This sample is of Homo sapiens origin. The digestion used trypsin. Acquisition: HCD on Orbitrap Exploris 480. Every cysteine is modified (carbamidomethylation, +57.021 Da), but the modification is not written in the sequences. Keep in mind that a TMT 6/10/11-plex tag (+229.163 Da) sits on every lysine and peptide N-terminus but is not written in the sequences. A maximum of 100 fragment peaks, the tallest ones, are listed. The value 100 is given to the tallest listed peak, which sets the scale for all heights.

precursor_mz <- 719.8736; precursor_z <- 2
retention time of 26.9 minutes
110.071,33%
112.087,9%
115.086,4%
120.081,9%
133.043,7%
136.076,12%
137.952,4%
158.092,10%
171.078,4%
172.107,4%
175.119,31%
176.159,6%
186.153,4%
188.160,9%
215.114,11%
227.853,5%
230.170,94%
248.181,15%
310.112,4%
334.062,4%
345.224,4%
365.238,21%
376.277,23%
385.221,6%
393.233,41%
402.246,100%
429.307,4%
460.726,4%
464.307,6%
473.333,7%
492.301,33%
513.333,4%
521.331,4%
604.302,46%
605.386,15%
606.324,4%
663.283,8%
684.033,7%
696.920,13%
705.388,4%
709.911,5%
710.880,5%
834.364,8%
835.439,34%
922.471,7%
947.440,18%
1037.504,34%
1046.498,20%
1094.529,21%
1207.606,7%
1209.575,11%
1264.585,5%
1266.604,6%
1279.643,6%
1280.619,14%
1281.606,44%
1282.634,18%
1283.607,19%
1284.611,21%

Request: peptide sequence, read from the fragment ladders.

Charge 2+ and m/z 719.8736 put the neutral mass of the precursor at 1437.733 Da.

We read the y series from the C-terminus, starting from water plus a proton (19.018):
y1 175.119: +156.101 = R
y3 345.224: +170.105 = tentatively A + V, or G + L/I, order unknown
y4 402.246: +57.022 = G
y6 604.302: +202.056 = tentatively D + S, order unknown
y8 834.364: +230.062 = maybe D + D
y9 947.440: +113.076 = L/I
MH+ minus the last y ion: 491.30 = tentatively V + Y, after taking off the terminal +229.16, order unknown

Take a proton (1.007) as the start and read the b series from the N-terminus:
b1 393.233: +392.226 = Y with the terminal +229.16
b2 492.301: +99.068 = V
b3 605.386: +113.085 = L/I
b5 835.439: +230.053 = maybe D + D
b6 922.471: +87.032 = S
b7 1037.504: +115.033 = D
b8 1094.529: +57.025 = G
b9 1207.606: +113.077 = L/I
MH+ - H2O - last b ion: 213.12 = tentatively G + R, or N + V, order unknown

Between the cleavages of b 1207.606 and y 175.119, by the precursor mass: 57.02 = G

Combined: YVL<gap 230.053>SDGLGR. These steps give only the mass of each gap. Mass does not tell L from I, so L stands for either.

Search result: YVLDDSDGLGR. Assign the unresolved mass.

DD weighs 230.054, for the gap of 230.053.
Calculated mass 1437.730 Da; observed 1437.733 Da.

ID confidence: confident
Peak labels: 175.12 -> y1, 345.22 -> y3, 402.25 -> y4, 604.30 -> y6, 834.36 -> y8, 947.44 -> y9, 393.23 -> b1, 492.30 -> b2, 605.39 -> b3, 835.44 -> b5, 922.47 -> b6, 1037.50 -> b7, 1094.53 -> b8, 1207.61 -> b9, 158.09 -> y1-NH3, 215.11 -> y2-NH3, 385.22 -> y4-NH3, 365.24 -> a1, 464.31 -> a2, 112.09 -> imm R-NH3, 136.08 -> imm Y, 230.17 -> intact tag